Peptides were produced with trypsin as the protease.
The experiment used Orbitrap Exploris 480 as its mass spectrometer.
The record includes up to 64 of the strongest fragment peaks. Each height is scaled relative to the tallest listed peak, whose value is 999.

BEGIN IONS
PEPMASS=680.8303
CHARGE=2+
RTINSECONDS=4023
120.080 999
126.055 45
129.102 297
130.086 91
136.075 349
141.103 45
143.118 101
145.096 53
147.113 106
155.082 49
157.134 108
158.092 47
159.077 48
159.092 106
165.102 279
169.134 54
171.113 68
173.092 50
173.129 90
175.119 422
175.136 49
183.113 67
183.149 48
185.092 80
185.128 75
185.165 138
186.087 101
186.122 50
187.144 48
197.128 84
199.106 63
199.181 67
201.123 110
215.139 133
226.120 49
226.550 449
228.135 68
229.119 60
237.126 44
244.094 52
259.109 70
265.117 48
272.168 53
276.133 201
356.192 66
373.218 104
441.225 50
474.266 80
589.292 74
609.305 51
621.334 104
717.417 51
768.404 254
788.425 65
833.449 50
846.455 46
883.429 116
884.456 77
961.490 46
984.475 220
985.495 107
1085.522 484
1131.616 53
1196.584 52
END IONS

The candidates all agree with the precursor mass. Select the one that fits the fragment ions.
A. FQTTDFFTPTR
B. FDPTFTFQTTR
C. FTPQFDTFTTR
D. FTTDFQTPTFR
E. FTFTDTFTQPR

Candidate A, FQTTDFFTPTR. Count of matched b and y ions: 9 for A, 1 for B, 1 for C, 2 for D and 2 for E.

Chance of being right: 99%
Assigned peaks:
- immonium F, 120.080
- y9, 1085.522
- y1, 175.119
- y6, 768.404
- y8, 984.475
- b2, 276.133
- y7, 883.429
- y5, 621.334
- y3, 373.218
- y4, 474.266
- b2-NH3, 259.109
- TP-CO internal, 171.113
- y3-NH3, 356.192
- TP internal, 199.106
- y1-NH3, 158.092